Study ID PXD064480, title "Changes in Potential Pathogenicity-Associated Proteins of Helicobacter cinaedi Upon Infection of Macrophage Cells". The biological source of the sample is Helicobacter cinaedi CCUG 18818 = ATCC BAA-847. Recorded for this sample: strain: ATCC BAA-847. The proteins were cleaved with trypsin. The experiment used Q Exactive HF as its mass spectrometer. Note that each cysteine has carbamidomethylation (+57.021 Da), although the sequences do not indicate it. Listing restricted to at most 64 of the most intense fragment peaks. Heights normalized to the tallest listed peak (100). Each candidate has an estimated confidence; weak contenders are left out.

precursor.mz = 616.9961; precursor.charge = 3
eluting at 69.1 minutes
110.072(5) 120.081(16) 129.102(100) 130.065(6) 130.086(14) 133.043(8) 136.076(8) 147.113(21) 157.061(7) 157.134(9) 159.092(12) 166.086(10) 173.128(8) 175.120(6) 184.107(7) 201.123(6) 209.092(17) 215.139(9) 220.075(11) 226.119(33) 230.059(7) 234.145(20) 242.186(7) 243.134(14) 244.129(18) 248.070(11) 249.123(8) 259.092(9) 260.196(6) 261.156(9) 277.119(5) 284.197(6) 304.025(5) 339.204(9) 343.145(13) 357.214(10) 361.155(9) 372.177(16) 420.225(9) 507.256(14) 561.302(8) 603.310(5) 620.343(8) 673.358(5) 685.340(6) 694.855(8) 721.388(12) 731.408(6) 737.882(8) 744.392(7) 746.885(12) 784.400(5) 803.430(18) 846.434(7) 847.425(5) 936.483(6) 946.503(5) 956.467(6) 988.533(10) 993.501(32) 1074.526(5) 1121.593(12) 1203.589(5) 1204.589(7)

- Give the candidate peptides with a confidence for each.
  DKLEELKGSQTLSWSK - firm, 99%

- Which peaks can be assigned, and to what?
  y1 at 147.113; y2 at 234.145; y3 at 420.225; y4 at 507.256; y5 at 620.343; y6 at 721.388; y8 at 936.483; y9 at 993.501; y10 at 1121.593; y10++ at 561.302; y13++ at 746.885; y14++ at 803.430; b2 at 244.129; b3 at 357.214; y1-H2O at 129.102; y1-NH3 at 130.086; y5-NH3 at 603.310; y12-H2O++ at 673.358; y13-H2O++ at 737.882; b2-H2O at 226.119; b3-H2O at 339.204; internal LEE at 372.177; imm W at 159.092
Probable co-eluting peptide: CSIVAIEEVDKNEVNK, 3+, precursor 616.31. Ions: b2 at 248.070; y2 at 261.156; b3 at 361.155; y6 at 731.408; y7 at 846.434; y10 at 1203.589